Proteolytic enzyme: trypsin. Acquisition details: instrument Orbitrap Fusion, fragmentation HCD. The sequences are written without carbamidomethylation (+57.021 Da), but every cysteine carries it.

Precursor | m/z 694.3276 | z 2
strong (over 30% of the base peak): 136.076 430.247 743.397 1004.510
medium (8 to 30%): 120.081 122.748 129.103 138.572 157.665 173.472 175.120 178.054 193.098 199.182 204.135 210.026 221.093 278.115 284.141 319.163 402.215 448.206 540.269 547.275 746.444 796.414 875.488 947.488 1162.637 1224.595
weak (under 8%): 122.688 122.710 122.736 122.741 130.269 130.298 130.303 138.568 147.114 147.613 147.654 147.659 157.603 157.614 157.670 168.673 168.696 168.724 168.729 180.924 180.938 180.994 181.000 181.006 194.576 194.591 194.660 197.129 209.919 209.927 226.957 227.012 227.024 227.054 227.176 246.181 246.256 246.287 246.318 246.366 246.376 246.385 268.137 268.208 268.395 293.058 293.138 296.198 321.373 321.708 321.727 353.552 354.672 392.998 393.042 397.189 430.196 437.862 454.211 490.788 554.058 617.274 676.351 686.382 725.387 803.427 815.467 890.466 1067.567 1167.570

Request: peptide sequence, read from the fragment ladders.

From precursor m/z 694.3276 and charge 2+, the neutral mass comes to 1386.641 Da.

y series from the C-terminal end, starting value H2O + H+ (19.018):
y1 147.114: +128.096 = K
y2 204.135: +57.021 = G
y3 319.163: +115.028 = D
y4 448.206: +129.043 = E
y5 547.275: +99.069 = V
y7 743.397: +196.122 = possibly P + V
y8 890.466: +147.069 = F
y9 947.488: +57.022 = G
y10 1004.510: +57.022 = G
y11 1167.570: +163.060 = Y
y12 1224.595: +57.025 = G
Delta (MH+ - last y): 163.05 = Y

What the steps support is YGYGGF<196.122>VEDGK; they leave the rest open.

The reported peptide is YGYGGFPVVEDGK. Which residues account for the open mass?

196.122 = PV (calculated 196.121)
The peptide's calculated mass is 1386.646 Da.

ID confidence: firm, 99%
Peak labels:
m/z 120.081: imm. F
m/z 129.103: y1-H2O
m/z 136.076: imm. Y
m/z 147.114: y1
m/z 193.098: a2
m/z 204.135: y2
m/z 221.093: b2
m/z 278.115: GYG internal
m/z 296.198: PVV internal
m/z 319.163: y3
m/z 430.196: y4-H2O
m/z 448.206: y4
m/z 540.269: PVVED internal
m/z 547.275: y5
m/z 725.387: y7-H2O
m/z 743.397: y7
m/z 890.466: y8
m/z 947.488: y9
m/z 1004.510: y10
m/z 1167.570: y11
m/z 1224.595: y12